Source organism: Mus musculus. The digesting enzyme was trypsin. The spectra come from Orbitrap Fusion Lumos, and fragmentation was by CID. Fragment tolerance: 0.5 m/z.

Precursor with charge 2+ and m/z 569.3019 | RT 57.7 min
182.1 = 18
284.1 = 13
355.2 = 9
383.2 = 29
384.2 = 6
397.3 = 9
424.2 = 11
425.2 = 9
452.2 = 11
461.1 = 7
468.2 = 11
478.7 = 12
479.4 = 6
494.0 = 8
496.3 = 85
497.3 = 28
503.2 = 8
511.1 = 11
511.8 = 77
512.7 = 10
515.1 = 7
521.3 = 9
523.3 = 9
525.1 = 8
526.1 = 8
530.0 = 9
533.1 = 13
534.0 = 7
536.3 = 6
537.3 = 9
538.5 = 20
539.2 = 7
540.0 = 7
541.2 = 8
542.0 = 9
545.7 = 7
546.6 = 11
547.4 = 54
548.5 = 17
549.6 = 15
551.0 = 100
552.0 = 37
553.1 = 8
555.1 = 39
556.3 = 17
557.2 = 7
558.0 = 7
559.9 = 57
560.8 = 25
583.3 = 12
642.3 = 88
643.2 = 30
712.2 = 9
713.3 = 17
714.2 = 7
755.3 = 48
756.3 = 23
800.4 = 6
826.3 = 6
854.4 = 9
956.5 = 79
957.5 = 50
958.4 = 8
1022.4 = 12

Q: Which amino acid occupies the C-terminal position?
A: The residue is tyrosine (Y).

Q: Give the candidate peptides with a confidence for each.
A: VALVLSGC[Carbamidomethyl]GVY
P(correct): 0.99

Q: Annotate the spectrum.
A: y1 (182.1), b3 (284.1), a4 (355.2), b4 (383.2), b4 isotope (384.2), b5 (496.3), b5 isotope (497.3), y5 (555.1), y5 isotope (556.3), precursor-H2O++ (559.9), b6 (583.3), y6 (642.3), y6 isotope (643.2), y7 (755.3), y7 isotope (756.3), b8 (800.4), y8 (854.4), b10 (956.5), b10 isotope (957.5)